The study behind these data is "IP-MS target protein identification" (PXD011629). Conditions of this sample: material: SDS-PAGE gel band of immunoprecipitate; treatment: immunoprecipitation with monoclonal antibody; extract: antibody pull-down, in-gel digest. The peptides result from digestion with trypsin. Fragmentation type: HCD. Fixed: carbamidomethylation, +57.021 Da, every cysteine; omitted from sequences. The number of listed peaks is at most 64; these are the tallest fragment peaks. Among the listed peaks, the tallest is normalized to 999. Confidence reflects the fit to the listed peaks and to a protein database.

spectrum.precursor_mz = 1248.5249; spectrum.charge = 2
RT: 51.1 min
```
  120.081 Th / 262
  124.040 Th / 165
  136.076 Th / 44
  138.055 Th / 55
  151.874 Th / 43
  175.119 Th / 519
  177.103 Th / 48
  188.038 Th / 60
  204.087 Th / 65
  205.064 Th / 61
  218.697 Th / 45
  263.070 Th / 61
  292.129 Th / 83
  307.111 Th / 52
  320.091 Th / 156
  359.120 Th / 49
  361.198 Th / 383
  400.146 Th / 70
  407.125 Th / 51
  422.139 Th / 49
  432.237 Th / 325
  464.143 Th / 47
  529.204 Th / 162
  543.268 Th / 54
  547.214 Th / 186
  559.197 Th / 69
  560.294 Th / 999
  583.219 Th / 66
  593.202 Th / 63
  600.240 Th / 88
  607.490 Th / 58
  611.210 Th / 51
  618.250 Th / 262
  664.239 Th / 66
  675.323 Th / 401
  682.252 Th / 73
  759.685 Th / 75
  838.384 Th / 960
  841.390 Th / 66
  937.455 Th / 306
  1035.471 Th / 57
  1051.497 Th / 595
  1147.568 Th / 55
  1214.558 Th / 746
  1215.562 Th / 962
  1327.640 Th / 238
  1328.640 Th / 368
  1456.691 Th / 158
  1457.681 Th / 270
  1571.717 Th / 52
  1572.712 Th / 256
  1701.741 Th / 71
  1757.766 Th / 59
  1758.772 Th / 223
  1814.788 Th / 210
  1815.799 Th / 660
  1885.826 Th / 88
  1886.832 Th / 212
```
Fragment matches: y(1) = 175.119, y(2) = 361.198, y(3) = 432.237, y(4) = 560.294, y(5) = 675.323, y(6) = 838.384, y(7) = 937.455, y(8) = 1051.497, y(9) = 1214.558, y(10) = 1327.640, y(11) = 1456.691, y(12) = 1571.717, y(14) = 1757.766, y(15) = 1814.788, y(16) = 1885.826, b(2) = 205.064, b(3) = 320.091, b(4) = 407.125, b(5) = 464.143, b(6) = 611.210, b(7) = 682.252, y(4)-17 = 543.268, b(5)-64 = 400.146, b(6)-64 = 547.214, b(6)-18 = 593.202, b(7)-64 = 618.250, b(7)-18 = 664.239, a(6) = 583.219, internal M(+15.99)D = 263.070, internal SGF = 292.129, internal GGED = 359.120, imm(F) = 120.081, imm(Y) = 136.076, y(9)+i = 1215.562, y(10)+i = 1328.640
Suggested sequence: GM(+15.99)DSGFAGGEDEIYNVYDQAWR
Posterior probability: 99%
PTMs: oxidation on M2
Molecular formula: C108H150N28O39S
Mass error: +0.7 ppm
Bond coverage: 19 of 21
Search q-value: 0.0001
Source protein: SNW domain-containing protein 1 (SNW1, Q13573)
Species: Homo sapiens
Order not shown by the fragments: G1-M2, G9-E10